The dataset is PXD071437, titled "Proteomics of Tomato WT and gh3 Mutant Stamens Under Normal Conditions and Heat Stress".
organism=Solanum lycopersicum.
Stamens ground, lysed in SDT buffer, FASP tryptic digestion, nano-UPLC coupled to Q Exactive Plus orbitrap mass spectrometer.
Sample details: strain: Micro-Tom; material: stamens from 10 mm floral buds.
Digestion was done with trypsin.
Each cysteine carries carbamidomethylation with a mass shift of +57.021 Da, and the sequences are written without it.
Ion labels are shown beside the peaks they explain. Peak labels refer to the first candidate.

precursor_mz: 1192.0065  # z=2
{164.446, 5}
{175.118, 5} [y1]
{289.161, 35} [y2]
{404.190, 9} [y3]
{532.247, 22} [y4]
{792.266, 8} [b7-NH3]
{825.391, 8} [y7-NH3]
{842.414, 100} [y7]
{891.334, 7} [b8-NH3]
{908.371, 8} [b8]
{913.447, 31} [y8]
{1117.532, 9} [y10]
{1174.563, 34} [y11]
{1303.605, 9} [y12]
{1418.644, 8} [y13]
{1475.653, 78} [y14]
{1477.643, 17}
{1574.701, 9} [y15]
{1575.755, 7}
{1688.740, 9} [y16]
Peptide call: YGQDACNVGDEGGFAPNVQDNR
Estimated confidence: high, 99%
Backbone bonds with an ion: 13 of 21; Precursor neutral mass: 2381.998 Da